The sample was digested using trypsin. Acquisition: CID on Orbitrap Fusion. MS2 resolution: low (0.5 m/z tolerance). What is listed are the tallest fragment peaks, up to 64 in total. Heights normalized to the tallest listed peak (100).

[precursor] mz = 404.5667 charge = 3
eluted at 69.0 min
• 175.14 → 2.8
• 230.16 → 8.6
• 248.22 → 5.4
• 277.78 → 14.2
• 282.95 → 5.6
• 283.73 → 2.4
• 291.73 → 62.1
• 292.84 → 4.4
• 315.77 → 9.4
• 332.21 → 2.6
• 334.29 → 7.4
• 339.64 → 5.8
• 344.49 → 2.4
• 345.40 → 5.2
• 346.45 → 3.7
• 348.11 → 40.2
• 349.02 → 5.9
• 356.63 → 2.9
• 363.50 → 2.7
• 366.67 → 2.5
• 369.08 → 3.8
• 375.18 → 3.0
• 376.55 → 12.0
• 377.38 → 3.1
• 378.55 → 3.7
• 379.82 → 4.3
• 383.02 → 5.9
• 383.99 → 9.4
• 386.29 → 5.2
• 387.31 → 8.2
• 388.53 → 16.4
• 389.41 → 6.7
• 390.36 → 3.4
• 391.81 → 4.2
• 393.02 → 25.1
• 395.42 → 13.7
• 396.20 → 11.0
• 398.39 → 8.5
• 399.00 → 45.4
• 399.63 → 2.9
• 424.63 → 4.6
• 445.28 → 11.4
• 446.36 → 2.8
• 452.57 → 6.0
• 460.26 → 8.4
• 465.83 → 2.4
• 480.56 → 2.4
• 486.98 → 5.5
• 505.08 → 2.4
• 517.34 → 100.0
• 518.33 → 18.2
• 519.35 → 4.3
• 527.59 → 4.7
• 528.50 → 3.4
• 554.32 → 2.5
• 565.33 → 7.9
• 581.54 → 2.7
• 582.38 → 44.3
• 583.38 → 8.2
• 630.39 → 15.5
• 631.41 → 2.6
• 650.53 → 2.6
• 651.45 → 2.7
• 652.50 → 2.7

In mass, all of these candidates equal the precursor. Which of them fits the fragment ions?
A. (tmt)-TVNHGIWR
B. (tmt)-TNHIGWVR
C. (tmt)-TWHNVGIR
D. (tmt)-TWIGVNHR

B, which is (tmt)-TNHIGWVR. In terms of matched b and y ions, the counts are 4 for A, 13 for B, 5 for C and 7 for D.

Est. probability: 95%
Ion assignments:
* 175.14 = y1+
* 291.73 = b3++
* 315.77 = y5++
* 348.11 = b4++
* 376.55 = b5++
* 445.28 = b2+
* 446.36 = b2+ isotope
* 460.26 = y3+
* 517.34 = y4+
* 518.33 = y4+ isotope
* 554.32 = a3+
* 565.33 = b3-NH3+
* 582.38 = b3+
* 583.38 = b3+ isotope
* 630.39 = y5+
* 631.41 = y5+ isotope